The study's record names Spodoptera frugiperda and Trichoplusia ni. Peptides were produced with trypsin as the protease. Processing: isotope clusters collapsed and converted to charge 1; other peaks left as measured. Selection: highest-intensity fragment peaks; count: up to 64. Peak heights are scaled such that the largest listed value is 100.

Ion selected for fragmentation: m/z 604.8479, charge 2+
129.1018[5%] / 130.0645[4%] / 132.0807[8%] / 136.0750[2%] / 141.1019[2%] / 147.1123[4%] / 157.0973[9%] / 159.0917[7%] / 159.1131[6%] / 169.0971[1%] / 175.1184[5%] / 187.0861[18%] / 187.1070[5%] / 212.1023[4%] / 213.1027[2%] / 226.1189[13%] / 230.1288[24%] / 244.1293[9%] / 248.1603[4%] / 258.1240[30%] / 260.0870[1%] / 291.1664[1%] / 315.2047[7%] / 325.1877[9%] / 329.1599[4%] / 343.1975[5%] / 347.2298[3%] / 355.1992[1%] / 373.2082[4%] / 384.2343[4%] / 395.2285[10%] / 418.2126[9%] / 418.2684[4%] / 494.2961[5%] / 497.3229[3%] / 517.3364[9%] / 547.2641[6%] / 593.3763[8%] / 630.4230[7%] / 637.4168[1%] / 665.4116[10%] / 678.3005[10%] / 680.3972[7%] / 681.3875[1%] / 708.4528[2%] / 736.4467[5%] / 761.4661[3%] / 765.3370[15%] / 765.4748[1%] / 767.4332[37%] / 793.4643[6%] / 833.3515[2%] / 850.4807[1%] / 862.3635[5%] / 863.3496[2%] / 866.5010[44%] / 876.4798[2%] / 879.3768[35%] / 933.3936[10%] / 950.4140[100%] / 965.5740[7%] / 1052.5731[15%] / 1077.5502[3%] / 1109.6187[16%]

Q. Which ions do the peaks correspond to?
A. y1 (147.1123), y2 (248.1603), y3 (395.2285), y4 (494.2961), y6 (680.3972), y7 (767.4332), y8 (866.5010), y9 (965.5740), y11 (1109.6187), b2 (157.0973), b3 (244.1293), b4 (343.1975), b3-H2O (226.1189), b4-H2O (325.1877), a2 (129.1018), a4 (315.2047), internal SVVS (373.2082)

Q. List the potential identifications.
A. VGSVVSSVVFTK
Posterior probability: 99%